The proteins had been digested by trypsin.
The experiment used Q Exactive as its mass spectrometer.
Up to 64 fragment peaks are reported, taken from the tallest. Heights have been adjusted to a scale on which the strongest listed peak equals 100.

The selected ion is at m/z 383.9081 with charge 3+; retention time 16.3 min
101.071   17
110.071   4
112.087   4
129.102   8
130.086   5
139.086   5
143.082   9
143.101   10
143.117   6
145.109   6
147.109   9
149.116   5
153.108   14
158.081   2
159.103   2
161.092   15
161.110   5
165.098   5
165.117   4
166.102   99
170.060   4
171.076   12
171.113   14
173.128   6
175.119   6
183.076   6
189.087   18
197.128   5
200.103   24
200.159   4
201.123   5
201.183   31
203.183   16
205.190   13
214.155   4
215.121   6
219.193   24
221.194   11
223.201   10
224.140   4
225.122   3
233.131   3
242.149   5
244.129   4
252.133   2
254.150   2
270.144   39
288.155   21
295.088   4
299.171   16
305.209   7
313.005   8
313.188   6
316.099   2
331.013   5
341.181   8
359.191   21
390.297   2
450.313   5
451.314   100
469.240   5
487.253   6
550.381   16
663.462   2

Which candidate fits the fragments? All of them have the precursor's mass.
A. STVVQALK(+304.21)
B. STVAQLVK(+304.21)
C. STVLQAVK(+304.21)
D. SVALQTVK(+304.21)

B (STVAQLVK(+304.21)). Tally of matched b and y ions: 3 for A, 7 for B, 4 for C and 2 for D.

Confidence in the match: confident
Ion assignments:
immonium Q 101.071
a(2) 161.092
b(2)-H2O 171.076
b(2) 189.087
b(3)-H2O 270.144
b(3) 288.155
internal-VAQ 299.171
intact tag 305.209
internal-AQL 313.188
b(4)-H2O 341.181
b(4) 359.191
y(1) 451.314
b(5)-H2O 469.240
b(5) 487.253
y(2) 550.381
y(3) 663.462